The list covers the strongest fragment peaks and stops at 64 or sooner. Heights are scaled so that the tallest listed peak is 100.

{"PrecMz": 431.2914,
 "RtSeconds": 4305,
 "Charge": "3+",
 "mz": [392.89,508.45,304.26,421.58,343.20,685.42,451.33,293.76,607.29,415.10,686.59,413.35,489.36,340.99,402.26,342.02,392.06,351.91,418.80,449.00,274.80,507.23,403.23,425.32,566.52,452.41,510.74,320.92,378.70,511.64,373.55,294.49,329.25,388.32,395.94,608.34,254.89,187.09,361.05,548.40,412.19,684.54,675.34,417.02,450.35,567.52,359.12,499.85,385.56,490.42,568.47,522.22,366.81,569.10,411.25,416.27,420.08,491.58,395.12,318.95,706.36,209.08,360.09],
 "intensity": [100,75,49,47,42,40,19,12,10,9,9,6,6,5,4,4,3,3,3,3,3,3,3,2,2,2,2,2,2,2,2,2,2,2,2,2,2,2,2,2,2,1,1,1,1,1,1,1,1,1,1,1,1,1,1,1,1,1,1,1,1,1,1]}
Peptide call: [TMTpro]-LAPVVGK[TMTpro], probability 99%
Modifications: a TMTpro tag on the N-terminus and a TMTpro tag on K7
Molecular formula: C48[13C]14H108N10[15N]4O14
Calculated monoisotopic mass: 1290.8521 Da
Mass error: +0.2 ppm
Cleavages seen: 5 of 6
Protein's organism: Mus musculus
Observed mass: 1290.852 Da
Peak assignments:
- b3^2+, 293.76
- y3^2+, 304.26
- b4^2+, 343.20
- b5^2+, 392.89
- y5^2+, 402.26
- b6^2+, 421.58
- y1, 451.33
- y1 isotope, 452.41
- b2, 489.36
- b2 isotope, 490.42
- y2, 508.45
- y3, 607.29
- y3 isotope, 608.34
- b4, 685.42
- b4 isotope, 686.59

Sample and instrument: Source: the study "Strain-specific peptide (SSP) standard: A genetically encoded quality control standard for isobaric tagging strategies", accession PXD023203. Species sampled: Mus musculus. Experimental condition: material: liver; mixed channels: liver from 8 mouse strains (129S1/SvImJ, A/J, C57BL/6J, CAST/EiJ, NOD/ShiLtJ, NZO/HlLtJ, PWK/PhJ, WSB/EiJ). The proteins had been digested by trypsin. Mass spectrometer: Orbitrap Eclipse. Fragmentation method: CID. MS2 resolution: low (0.5 m/z tolerance).